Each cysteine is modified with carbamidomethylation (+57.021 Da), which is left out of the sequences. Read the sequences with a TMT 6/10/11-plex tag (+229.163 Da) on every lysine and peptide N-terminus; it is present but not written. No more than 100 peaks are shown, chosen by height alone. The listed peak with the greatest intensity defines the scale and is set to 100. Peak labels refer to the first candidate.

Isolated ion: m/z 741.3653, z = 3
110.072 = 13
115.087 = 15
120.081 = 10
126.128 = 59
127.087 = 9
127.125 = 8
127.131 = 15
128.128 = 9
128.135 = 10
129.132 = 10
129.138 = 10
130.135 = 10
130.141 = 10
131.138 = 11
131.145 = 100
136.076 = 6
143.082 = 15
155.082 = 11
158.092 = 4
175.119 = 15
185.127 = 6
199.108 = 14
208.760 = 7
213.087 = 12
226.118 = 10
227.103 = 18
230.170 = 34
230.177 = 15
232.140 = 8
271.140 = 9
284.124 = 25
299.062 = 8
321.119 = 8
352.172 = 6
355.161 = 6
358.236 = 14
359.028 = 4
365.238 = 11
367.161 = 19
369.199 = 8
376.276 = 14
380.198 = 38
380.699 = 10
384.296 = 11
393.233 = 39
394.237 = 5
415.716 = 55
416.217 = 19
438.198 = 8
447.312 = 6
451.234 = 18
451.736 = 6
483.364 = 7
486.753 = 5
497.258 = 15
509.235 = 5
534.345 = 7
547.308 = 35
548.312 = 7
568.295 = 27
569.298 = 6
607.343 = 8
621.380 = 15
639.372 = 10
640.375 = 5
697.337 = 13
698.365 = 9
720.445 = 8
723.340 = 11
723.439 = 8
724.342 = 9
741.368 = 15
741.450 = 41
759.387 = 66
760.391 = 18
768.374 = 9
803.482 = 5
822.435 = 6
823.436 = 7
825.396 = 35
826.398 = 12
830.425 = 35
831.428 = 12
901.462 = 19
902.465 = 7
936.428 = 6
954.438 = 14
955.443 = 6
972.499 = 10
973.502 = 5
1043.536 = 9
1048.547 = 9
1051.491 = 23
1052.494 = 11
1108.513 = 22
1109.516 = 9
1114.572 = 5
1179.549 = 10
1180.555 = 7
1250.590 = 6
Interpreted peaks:
tag reporter 131.145
b5 759.387
tag reporter 126.128
b1 393.233
b3 547.308
y9 825.396
b6 830.425
tag ion 230.170
y6 568.295
int(PDA) 284.124
y11 1051.491
y12 1108.513
int(PGPD) 367.161
b7 901.462
b5 iso1 760.391
int(PE) 227.103
tag reporter 127.131
parent^3+ 741.368
int(AA-CO) 115.087
int(AA) 143.082
y5 497.258
y1 175.119
int(PE-CO) 199.108
y10 954.438
y7 697.337
imm. H 110.072
int(PD) 213.087
y9 iso1 826.398
b6 iso1 831.428
int(PG) 155.082
tag reporter 131.138
y11 iso1 1052.494
y17-H2O^2+ 723.340
a1 365.238
b8 972.499
tag reporter 128.135
tag reporter 130.135
int(AGP) 226.118
tag reporter 129.132
y13 1179.549
tag reporter 129.138
tag reporter 130.141
y12 iso1 1109.516
int(PG-CO) 127.087
b9 1043.536
int(AAAG) 271.140
y8 768.374
tag reporter 128.128
tag reporter 127.125
y2 232.140
int(PGPDA) 438.198
y3 369.199
b3 iso1 548.312
y13 iso1 1180.555
b7 iso1 902.465
y14 1250.590
imm. Y 136.076
y10-H2O 936.428
y10 iso1 955.443
y3-NH3 352.172
int(PDAA) 355.161
y6 iso1 569.298
b10 1114.572
b8 iso1 973.502
b1 iso1 394.237
int(PGPDAA) 509.235
y1-NH3 158.092
Peptide: YPGPDAAAAAGPEGAEAGAHGR (near certain)
PTMs: only the fixed ones; Chemical formula: C92[13C]4H145N28[15N]O32; Theoretical neutral mass: 2221.0715 Da; Matched intensity: 72%; Bonds covered: 18 of 21; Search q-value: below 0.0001; Protein: ATP-dependent RNA helicase DDX51 (DDX51, Q8N8A6); Residues: 9-30; Species: Homo sapiens; Precursor neutral mass: 2221.074 Da; Residues whose order the peaks leave open: P2-G3, P4-D5, G18-A19

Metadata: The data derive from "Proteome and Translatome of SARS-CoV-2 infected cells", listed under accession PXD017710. This sample is of Homo sapiens origin. The sample: run type: fraction series; material: cells; fraction: 2. Protease used: trypsin. Run on Q Exactive HF, fragmented with HCD.